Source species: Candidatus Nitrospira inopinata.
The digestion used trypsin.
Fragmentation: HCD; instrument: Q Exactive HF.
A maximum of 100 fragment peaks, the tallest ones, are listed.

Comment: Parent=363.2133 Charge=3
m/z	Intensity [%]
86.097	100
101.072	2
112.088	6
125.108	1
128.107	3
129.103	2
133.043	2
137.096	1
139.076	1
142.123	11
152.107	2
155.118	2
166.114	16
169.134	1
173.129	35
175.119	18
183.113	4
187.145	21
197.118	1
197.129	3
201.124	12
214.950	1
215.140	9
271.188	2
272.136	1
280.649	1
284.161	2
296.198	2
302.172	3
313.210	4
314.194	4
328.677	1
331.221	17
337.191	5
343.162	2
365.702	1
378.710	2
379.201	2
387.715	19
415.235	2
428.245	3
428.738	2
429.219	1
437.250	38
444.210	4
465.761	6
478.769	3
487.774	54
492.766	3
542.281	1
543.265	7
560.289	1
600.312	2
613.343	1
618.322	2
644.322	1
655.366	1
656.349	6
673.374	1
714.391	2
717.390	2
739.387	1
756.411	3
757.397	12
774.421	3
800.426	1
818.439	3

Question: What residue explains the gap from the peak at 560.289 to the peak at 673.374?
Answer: The spacing of 113.085 matches leucine or isoleucine (L/I), whose residue mass is 113.084.

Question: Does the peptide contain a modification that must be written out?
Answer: No modification to report.

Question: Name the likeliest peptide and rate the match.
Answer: ITVTLNDRR
Assignment confidence: 0.99

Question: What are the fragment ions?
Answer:
86.097 → imm. L/I
112.088 → imm. R-17
166.114 → y2^2+
173.129 → internal-TV-28
175.119 → y1
183.113 → internal-TV-18
187.145 → a2
197.129 → b2-18
201.124 → internal-TV
215.140 → b2
272.136 → y4-17^2+
280.649 → y4^2+
284.161 → internal-TVT-18
296.198 → b3-18
302.172 → internal-TVT
313.210 → y2-18
314.194 → y2-17
328.677 → y5-17^2+
331.221 → y2
337.191 → y5^2+
343.162 → internal-LND
378.710 → y6-18^2+
379.201 → y6-17^2+
387.715 → y6^2+
428.738 → y7-17^2+
429.219 → y3-17
437.250 → y7^2+
444.210 → internal-TLND
478.769 → y8-18^2+
487.774 → y8^2+
542.281 → y4-18
543.265 → y4-17
560.289 → y4
655.366 → y5-18
656.349 → y5-17
673.374 → y5
756.411 → y6-18
774.421 → y6

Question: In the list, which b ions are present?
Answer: b2.

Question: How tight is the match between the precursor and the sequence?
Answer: The calculated m/z comes out at 363.2121, for an error of +3.2 ppm.